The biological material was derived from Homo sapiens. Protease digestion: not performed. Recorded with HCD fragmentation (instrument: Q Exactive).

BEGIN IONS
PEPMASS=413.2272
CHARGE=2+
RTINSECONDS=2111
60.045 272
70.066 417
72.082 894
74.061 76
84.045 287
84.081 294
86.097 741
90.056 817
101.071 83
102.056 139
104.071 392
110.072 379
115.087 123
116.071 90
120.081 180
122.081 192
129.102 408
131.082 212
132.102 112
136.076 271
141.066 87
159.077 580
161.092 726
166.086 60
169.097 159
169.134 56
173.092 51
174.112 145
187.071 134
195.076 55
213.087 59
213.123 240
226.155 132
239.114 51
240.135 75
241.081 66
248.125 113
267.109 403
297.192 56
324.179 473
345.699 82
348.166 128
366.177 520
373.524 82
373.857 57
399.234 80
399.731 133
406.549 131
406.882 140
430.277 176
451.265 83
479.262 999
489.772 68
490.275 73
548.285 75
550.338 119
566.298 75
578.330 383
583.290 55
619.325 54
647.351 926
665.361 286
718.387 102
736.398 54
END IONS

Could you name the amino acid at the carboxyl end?
Alanine, i.e. A.

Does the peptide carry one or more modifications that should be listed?
Modifications to report: none.

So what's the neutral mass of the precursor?
824.440 Da, where the mass equals 2 times (m/z − 1.00728).

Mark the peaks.
60.045 = immonium S | 72.082 = immonium V | 84.045 = immonium E-18 | 86.097 = immonium L/I | 90.056 = y1 | 102.056 = immonium E | 110.072 = immonium H | 131.082 = internal SA-28 | 141.066 = internal SA-18 | 159.077 = internal SA | 161.092 = y2 | 239.114 = a2 | 240.135 = b4^2+ | 248.125 = y3 | 267.109 = b2 | 324.179 = b6-18^2+ | 348.166 = b3-18 | 366.177 = b3 | 451.265 = a4 | 479.262 = b4 | 550.338 = a5 | 578.330 = b5 | 647.351 = b6-18 | 665.361 = b6 | 718.387 = b7-18 | 736.398 = b7

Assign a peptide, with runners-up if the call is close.
HEVIVSAA [0.99]

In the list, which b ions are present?
b2, b3, b4, b5, b6 and b7.